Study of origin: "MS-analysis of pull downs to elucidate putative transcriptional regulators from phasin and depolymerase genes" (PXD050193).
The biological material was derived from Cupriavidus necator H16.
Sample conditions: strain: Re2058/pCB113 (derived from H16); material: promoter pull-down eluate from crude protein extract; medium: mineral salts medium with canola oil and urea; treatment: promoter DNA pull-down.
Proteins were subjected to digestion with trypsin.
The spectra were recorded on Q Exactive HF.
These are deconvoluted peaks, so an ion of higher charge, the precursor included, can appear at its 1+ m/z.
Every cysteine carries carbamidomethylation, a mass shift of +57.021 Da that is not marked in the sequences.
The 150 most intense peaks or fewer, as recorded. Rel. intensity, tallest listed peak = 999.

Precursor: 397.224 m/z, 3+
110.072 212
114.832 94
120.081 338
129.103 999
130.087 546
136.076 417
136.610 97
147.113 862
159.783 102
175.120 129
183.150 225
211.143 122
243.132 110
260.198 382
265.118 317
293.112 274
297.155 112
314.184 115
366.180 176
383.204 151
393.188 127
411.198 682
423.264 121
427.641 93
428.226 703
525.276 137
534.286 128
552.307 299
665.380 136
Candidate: KAGGNPLEYLK
Chance of being right: 0.99
Modified residues: none | Elemental formula: C54H88N14O16 | Monoisotopic mass: 1188.6503 Da | Share of listed intensity explained: 86% | Cleavages seen: 7 of 10 | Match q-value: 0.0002 | Organism: Cupriavidus necator | Neutral mass: 1188.650 Da | Order not fixed by the main ion series: K1-G4
Ion assignments: 120.081 b3-H2O 2+ | 129.103 y1-H2O | 130.087 y1-NH3 | 136.076 imm Y | 147.113 y1 | 183.150 int PL-CO | 211.143 int PL | 243.132 int LE | 260.198 y2 | 265.118 int EY-CO | 293.112 int EY | 297.155 b4-NH3 | 314.184 b4 | 411.198 b5-NH3 | 423.264 y3 | 428.226 b5 | 525.276 b6 | 534.286 y4-H2O | 552.307 y4 | 665.380 y5